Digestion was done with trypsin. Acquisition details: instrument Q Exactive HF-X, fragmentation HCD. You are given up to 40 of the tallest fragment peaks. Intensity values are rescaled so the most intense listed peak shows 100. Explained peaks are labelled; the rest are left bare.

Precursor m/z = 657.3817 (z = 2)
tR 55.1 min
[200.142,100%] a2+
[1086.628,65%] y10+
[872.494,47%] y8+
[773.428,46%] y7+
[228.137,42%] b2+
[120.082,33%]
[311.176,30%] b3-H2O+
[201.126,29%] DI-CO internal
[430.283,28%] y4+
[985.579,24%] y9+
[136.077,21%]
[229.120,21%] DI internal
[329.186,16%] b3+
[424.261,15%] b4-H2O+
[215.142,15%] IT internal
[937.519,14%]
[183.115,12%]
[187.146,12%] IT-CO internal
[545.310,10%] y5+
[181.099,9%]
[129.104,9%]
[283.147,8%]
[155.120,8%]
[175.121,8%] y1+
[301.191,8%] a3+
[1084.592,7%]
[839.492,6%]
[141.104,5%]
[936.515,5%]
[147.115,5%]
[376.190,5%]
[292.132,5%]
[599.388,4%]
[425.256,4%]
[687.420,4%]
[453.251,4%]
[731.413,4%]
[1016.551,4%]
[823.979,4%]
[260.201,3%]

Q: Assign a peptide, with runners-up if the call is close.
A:
* NITLVDIDGVVR (99%)

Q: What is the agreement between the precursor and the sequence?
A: From the calculated m/z, 657.3748, an error of +10.5 ppm follows.

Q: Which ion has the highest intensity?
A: It is a2+ at m/z 200.142: the first 2 residues (NI), charge 1+, minus CO.

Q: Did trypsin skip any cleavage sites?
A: Missed sites: 0.

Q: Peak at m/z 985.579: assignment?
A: Peak m/z 985.579 -> y9+: the last 9 residues (LVDIDGVVR), charge 1+.